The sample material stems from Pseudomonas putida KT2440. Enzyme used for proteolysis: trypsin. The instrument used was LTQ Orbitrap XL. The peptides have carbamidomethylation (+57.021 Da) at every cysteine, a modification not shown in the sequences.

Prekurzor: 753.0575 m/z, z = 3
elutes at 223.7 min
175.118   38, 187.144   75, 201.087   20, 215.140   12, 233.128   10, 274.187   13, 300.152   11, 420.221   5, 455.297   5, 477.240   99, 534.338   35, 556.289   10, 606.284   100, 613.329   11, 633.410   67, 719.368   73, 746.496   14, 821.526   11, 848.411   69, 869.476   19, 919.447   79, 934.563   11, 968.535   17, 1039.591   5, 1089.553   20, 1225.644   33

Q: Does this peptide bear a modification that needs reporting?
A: The answer is no.

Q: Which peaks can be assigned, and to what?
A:
mz,ion
175.118,y(1)+ +R
420.221,y(4)+ +SSA
477.240,y(5)+ +G
606.284,y(6)+ +E
719.368,y(7)+ +L
848.411,y(8)+ +E
919.447,y(9)+ +A
1089.553,y(11)+ +GL
455.297,b(5)+
869.476,b(9)+
968.535,b(10)+ +V
1225.644,b(13)+ +AEG
613.329,b(13)++
201.087,int AE

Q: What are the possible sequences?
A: AKAALDALDVAEGLAELEGSSAR
Match probability: 0.99
Competing matches: nothing close

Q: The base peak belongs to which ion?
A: For m/z 606.284, the assignment is y(6)+: the last 6 residues (EGSSAR), charge 1+.

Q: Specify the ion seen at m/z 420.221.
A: m/z: 420.221 | Ion: y(4)+ | Description: the last 4 residues (SSAR), charge 1+